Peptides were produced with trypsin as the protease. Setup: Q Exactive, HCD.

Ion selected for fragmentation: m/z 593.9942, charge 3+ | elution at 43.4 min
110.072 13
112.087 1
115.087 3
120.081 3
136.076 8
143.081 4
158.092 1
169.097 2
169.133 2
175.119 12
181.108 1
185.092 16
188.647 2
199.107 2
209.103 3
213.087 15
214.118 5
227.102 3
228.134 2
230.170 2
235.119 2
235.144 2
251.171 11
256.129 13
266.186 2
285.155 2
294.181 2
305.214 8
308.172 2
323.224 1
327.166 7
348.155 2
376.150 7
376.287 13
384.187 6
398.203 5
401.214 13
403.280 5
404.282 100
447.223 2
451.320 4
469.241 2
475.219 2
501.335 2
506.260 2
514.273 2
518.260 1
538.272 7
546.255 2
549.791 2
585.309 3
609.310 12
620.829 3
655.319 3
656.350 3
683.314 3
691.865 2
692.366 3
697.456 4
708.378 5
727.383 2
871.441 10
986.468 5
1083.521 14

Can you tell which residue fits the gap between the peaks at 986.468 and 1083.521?
Difference 97.053, in line with proline (P) (residue mass 97.053).

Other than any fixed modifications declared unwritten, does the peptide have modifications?
Yes. Modification entry: a TMTpro tag on the N-terminus.

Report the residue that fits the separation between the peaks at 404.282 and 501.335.
Gap: 97.053 | Match: proline (P) | Residue mass: 97.053

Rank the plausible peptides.
(tmtpro)-VPPVPDYVAHPER
Confidence in the match: high, 99%

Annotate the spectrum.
{"404.282": "b(1)", "185.092": "PD-CO internal", "213.087": "PD internal", "1083.521": "y(9)", "376.287": "a(1)", "401.214": "y(3)", "110.072": "imm H", "609.310": "y(5)", "175.119": "y(1)", "871.441": "y(7)", "305.214": "cleaved tag", "136.076": "imm Y", "538.272": "y(4)", "376.150": "PDY internal", "384.187": "y(3)-NH3", "986.468": "y(8)", "708.378": "y(6)", "697.456": "b(4)", "227.102": "PE internal", "683.314": "PDYVAH internal", "209.103": "AH internal", "294.181": "PPV internal", "501.335": "b(2)", "506.260": "PPVPD internal", "235.119": "HP internal", "475.219": "VPDY internal", "546.255": "PDYVA internal", "308.172": "VAH internal", "199.107": "PE-CO internal", "112.087": "imm R-NH3", "158.092": "y(1)-NH3", "181.108": "AH-CO internal"}

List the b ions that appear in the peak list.
b1, b2 and b4.